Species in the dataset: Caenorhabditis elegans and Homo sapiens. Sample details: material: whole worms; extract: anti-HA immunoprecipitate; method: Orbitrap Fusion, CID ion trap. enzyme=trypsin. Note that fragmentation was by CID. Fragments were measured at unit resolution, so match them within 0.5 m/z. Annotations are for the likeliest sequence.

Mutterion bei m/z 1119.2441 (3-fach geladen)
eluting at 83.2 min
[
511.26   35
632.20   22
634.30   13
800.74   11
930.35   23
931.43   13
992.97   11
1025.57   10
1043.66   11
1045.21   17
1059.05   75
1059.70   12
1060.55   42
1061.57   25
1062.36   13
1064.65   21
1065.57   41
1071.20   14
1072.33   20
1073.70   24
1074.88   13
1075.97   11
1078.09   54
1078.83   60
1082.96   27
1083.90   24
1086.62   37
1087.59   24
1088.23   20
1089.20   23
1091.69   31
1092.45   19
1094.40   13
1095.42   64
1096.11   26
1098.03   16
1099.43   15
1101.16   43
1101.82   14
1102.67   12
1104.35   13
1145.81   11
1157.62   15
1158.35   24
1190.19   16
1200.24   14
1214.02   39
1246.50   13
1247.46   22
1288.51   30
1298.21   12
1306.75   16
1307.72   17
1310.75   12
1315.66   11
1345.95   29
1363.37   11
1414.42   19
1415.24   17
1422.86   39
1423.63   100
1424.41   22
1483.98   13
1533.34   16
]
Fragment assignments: b6 = 511.26; y6 = 632.20; y9 = 930.35; y9 M+1 = 931.43; y10-H2O = 1025.57; b23++ = 1099.43; y11 = 1157.62; y24++ = 1246.50; y26++ = 1345.95; y28++ = 1422.86
Hits:
- GVPSAVPGVVFLSGGQSEEDATLNLNAINQVSGK selected as M+1 (prob. 0.45)
- GVPSAVPGVVFLSGGQ(+0.98)SEEDATLNLNAINQVSGK (prob. 0.05)
- GVPSAVPGVVFLSGGQSEEDATLN(+0.98)LNAINQVSGK (prob. 0.05)
Observed mass: 3354.710 Da (M+1 peak)